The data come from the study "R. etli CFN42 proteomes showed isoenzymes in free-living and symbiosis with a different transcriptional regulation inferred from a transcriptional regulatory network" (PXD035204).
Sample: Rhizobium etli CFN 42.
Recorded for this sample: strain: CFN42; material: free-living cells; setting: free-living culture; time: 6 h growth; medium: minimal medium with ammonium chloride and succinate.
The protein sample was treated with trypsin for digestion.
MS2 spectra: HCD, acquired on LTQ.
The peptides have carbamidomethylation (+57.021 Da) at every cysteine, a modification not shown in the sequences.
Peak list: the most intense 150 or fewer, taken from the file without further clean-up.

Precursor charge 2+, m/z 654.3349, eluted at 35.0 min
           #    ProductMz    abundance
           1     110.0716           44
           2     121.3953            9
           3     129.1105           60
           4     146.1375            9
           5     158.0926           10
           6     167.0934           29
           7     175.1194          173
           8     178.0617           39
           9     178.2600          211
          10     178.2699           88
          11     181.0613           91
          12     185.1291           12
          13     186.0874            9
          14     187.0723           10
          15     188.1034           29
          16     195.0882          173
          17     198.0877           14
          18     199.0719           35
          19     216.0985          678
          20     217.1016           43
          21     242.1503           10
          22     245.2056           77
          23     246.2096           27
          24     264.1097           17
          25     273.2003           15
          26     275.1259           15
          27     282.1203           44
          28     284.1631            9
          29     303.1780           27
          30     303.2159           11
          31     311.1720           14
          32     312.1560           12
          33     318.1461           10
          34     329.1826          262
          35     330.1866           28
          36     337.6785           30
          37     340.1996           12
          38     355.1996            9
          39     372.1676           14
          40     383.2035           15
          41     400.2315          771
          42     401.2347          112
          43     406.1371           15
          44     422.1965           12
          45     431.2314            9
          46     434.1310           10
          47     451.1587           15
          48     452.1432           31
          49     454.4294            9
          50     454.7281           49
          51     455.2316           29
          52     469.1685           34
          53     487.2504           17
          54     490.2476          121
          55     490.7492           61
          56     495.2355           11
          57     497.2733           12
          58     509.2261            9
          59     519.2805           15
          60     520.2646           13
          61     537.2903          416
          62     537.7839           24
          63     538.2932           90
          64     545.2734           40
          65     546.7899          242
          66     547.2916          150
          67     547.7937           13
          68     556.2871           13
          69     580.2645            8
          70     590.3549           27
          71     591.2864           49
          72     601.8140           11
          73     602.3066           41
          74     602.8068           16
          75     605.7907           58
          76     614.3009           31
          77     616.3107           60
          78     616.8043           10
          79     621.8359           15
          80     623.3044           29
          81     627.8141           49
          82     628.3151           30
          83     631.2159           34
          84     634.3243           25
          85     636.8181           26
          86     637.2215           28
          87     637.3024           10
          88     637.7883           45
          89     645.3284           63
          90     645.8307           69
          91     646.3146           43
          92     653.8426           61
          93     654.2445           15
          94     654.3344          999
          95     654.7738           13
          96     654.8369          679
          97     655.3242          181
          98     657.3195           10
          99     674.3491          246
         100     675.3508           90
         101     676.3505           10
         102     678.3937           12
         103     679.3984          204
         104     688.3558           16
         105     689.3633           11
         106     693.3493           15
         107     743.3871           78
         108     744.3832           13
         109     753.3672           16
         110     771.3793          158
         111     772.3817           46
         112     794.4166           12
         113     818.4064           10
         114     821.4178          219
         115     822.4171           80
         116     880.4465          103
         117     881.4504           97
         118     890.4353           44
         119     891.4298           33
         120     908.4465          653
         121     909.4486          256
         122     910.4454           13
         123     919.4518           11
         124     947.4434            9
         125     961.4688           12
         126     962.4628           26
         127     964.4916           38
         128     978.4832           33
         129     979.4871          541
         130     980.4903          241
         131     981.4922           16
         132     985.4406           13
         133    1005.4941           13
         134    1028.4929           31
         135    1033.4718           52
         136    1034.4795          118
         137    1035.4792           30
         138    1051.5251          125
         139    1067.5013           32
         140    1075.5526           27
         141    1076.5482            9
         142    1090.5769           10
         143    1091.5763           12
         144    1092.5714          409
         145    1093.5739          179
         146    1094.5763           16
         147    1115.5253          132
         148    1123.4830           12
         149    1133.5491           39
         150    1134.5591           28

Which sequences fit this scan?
{"SQLASFHHPQR": "almost certain"}

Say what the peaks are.
mz,ion
175.12,y1
303.18,y2
400.23,y3
537.29,y4
674.35,y5
337.68,y5(2+)
821.42,y6
979.49,y8
490.25,y8(2+)
1092.57,y9
546.79,y9(2+)
216.10,b2
329.18,b3
487.25,b5
634.32,b6
771.38,b7
908.45,b8
454.73,b8(2+)
1005.49,b9
1133.55,b10
158.09,y1-NH3
383.20,y3-NH3
519.28,y4-H2O
520.26,y4-NH3
657.32,y5-NH3
961.47,y8-H2O
962.46,y8-NH3
1075.55,y9-NH3
537.78,y9-H2O(2+)
601.81,y10-H2O(2+)
602.31,y10-NH3(2+)
198.09,b2-H2O
199.07,b2-NH3
311.17,b3-H2O
312.16,b3-NH3
616.31,b6-H2O
753.37,b7-H2O
890.44,b8-H2O
188.10,a2
743.39,a7
880.45,a8
645.33,parent-H2O(2+)
654.33,parent(2+)
185.13,internal-LA
242.15,internal-QL
275.13,internal-HH
372.17,internal-SFH
422.20,internal-FHH
509.23,internal-SFHH
110.07,immonium H
217.10,b2 isotope
330.19,b3 isotope
401.23,y3 isotope
455.23,b8(2+) isotope
490.75,y8(2+) isotope
538.29,y4 isotope
547.29,y9(2+) isotope
547.79,y9(2+) 2nd isotope
602.81,y10-NH3(2+) isotope
645.83,parent-H2O(2+) isotope
654.84,parent(2+) isotope
675.35,y5 isotope
676.35,y5 2nd isotope
772.38,b7 isotope
822.42,y6 isotope
881.45,a8 isotope
909.45,b8 isotope
910.45,b8 2nd isotope
980.49,y8 isotope
981.49,y8 2nd isotope
1076.55,y9-NH3 isotope
1093.57,y9 isotope
1094.58,y9 2nd isotope
1134.56,b10 isotope

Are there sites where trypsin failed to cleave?
Missed sites: 0.

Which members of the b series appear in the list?
b2, b3, b5, b6, b7, b8, b9 and b10.

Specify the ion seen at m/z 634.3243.
The peak at m/z 634.3243 comes from b6, that is, the first 6 residues (SQLASF), charge 1+.

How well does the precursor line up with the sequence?
From the calculated m/z, 654.3338, an error of +1.7 ppm follows.